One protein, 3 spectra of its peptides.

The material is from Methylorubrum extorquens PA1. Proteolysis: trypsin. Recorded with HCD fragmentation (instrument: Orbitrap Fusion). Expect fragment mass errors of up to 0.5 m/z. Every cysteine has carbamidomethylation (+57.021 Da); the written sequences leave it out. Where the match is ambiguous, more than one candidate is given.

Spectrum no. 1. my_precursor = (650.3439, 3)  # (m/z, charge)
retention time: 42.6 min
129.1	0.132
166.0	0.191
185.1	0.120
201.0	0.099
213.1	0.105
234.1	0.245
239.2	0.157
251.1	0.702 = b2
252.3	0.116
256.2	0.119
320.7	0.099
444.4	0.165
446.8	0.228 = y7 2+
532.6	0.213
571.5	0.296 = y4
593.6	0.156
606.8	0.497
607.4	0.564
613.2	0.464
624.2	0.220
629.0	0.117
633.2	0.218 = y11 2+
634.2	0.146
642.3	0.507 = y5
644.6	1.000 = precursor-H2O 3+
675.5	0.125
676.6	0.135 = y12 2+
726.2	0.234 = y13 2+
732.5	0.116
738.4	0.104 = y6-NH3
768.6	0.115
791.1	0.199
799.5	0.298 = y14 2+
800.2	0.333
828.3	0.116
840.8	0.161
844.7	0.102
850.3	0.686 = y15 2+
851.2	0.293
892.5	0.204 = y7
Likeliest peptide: IHTFVSTSAIHLAHQMR
Est. probability: 0.99
Close rivals: none

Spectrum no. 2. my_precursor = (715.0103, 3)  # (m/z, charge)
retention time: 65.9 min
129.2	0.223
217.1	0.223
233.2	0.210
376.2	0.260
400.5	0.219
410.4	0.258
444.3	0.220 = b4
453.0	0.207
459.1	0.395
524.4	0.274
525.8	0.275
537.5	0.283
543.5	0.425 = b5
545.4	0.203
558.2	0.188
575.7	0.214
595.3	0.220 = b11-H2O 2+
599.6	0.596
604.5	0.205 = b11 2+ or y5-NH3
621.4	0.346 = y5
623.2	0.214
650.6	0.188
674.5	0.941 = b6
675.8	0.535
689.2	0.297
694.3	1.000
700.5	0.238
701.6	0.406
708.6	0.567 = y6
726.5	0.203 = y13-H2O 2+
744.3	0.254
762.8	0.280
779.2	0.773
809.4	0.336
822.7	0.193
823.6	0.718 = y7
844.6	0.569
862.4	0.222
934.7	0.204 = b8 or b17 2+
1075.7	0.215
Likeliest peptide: TRADVMPYDTGIDSTMLTR
Est. probability: 0.99
Close rivals: none

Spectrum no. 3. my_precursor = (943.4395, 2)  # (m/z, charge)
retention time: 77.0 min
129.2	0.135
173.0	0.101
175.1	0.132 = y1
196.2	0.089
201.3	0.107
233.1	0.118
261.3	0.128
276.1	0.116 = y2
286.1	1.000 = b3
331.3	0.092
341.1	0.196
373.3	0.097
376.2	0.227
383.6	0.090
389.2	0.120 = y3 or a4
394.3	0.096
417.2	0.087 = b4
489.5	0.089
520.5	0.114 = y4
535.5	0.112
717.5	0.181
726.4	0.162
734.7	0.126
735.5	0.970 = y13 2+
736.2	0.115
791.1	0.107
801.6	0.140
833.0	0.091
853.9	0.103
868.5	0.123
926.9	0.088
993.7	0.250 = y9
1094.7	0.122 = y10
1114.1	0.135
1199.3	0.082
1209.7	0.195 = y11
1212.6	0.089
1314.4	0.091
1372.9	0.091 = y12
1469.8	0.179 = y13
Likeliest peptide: ADVMPYDTGIDSTMLTR
Est. probability: 0.99
Close rivals: none

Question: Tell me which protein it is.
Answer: 2-isopropylmalate synthase (leuA, A0A2N9AQT8).

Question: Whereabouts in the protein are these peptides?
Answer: IHTFVSTSAIHLAHQMR (103-119), TRADVMPYDTGIDSTMLTR (257-275), ADVMPYDTGIDSTMLTR (259-275).

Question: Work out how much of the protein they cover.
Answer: 7% coverage, from 36 of 520 residues.